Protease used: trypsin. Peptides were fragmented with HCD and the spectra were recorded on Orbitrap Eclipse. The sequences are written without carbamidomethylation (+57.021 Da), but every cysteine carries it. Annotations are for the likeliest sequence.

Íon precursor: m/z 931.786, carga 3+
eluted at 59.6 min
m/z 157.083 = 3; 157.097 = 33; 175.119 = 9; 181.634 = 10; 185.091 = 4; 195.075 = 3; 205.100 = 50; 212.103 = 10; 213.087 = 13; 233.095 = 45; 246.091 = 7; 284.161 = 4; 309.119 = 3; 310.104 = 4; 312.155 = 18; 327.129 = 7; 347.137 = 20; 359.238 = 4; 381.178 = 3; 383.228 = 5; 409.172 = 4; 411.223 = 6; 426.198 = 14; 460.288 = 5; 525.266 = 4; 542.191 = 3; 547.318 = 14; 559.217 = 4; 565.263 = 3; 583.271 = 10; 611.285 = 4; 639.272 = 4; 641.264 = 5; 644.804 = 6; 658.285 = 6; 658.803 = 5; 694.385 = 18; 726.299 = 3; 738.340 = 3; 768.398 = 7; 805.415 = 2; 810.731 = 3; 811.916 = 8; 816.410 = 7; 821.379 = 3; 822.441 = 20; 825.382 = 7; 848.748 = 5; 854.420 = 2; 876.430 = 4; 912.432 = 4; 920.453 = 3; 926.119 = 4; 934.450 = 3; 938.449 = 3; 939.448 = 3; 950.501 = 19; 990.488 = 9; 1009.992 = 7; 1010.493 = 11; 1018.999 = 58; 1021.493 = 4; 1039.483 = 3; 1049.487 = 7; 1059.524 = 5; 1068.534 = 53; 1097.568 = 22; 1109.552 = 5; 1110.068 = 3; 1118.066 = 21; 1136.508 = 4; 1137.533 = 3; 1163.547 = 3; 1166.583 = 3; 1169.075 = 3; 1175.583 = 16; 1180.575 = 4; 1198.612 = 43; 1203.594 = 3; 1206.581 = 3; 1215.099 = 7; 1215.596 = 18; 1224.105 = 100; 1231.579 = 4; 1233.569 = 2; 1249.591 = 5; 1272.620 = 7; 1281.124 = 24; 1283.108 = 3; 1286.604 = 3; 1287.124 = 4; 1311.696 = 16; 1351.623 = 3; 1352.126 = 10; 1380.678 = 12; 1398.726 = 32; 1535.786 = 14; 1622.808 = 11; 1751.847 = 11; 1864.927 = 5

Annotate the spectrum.
157.10: VG internal | 175.12: y1 | 185.09: PD-CO internal | 205.10: a2 | 212.10: NP internal | 213.09: PD internal | 233.10: b2 | 246.09: MN internal | 312.16: PDV internal | 327.13: NPD internal | 347.14: b3 | 359.24: y3 | 411.22: PDVV internal | 426.20: NPDV internal | 460.29: y4 | 542.19: b5-NH3 | 547.32: y5 | 559.22: b5 | 583.27: PDVVGD internal | 641.26: b6-NH3 | 658.29: b6 | 694.39: y6 | 768.40: y13^2 | 805.42: y7-NH3 | 811.92: y14^2 | 816.41: y22^3 | 822.44: y7 | 854.42: y23^3 | 876.43: y15^2 | 926.12: prec-NH3^3 | 950.50: y8 | 990.49: y17^2 | 1009.99: y18-H2O^2 | 1010.49: y18-NH3^2 | 1019.00: y18^2 | 1059.52: y19-H2O^2 | 1068.53: y19^2 | 1097.57: y9 | 1109.55: y20-NH3^2 | 1118.07: y20^2 | 1166.58: y21-H2O^2 | 1175.58: y21^2 | 1198.61: y10 | 1215.10: y22-H2O^2 | 1215.60: y22-NH3^2 | 1224.11: y22^2 | 1272.62: y23-NH3^2 | 1281.12: y23^2 | 1311.70: y11 | 1398.73: y12 | 1535.79: y13 | 1622.81: y14 | 1751.85: y15 | 1864.93: y16

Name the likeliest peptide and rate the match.
TMNPDVVGDIESHSITFQQFSTAIR (almost certain)